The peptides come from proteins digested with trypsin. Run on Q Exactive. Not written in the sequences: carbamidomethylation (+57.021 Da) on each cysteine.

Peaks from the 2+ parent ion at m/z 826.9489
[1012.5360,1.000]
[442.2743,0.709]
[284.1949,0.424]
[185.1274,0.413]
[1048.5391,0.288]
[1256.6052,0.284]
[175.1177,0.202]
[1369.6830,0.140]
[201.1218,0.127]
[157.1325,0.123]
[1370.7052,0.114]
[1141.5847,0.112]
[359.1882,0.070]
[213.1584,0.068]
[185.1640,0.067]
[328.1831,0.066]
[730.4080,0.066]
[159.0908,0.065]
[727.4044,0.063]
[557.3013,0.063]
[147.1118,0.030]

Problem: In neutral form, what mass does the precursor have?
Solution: The value is 1651.883 Da, the product of (m/z − 1.00728) and 2.

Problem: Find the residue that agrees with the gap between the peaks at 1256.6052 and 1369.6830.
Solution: The two peaks differ by 113.0778; this matches leucine or isoleucine (L/I), residue mass 113.0841.

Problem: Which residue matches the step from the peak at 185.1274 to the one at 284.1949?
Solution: The difference is 99.0675, which corresponds to valine (V), residue mass 99.0684.

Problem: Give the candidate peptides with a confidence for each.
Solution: ALVLDEPTSGIDPVAR
Certainty: almost certain

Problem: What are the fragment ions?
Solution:
a2: 157.1325
y1: 175.1177
b2: 185.1274
int(LV-CO): 185.1640
int(LV): 213.1584
b3: 284.1949
int(VLD): 328.1831
int(TSGI): 359.1882
y4: 442.2743
y5: 557.3013
y7: 727.4044
y10: 1012.5360
y11: 1141.5847
y12: 1256.6052
y13: 1369.6830